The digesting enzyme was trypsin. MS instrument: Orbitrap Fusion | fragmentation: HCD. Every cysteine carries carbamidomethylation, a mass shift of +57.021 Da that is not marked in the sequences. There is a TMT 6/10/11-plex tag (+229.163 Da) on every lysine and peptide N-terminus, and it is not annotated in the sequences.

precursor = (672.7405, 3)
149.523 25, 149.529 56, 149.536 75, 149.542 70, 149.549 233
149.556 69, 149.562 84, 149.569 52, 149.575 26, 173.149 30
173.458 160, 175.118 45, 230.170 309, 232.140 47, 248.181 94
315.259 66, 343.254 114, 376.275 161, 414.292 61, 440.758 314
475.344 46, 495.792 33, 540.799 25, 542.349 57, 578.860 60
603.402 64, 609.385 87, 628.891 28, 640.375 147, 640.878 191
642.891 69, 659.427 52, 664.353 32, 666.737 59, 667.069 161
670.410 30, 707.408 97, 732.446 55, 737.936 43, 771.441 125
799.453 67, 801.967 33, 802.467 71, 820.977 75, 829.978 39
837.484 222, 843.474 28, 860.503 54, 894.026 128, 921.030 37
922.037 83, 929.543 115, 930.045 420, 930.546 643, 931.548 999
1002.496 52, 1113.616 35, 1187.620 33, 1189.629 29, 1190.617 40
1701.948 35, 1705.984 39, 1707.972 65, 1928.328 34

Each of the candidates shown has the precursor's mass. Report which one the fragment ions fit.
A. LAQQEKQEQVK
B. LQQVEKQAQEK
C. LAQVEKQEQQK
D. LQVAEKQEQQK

LAQQEKQEQVK, option A.

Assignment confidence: firm
Fragment assignments: 230.170 = whole tag; 837.484 = y10(2+); 376.275 = y1; 667.069 = p-NH3(3+); 771.441 = b9(2+); 343.254 = b1; 707.408 = b8(2+); 609.385 = y6(2+); 820.977 = b10(2+); 642.891 = b7(2+); 799.453 = b5; 315.259 = a1; 603.402 = y3; 414.292 = b2; 578.860 = b6(2+); 666.737 = p-H2O(3+); 542.349 = b3; 732.446 = y4; 860.503 = y5; 475.344 = y2; 737.936 = y8(2+); 801.967 = y9(2+); 670.410 = b4; 843.474 = y5-NH3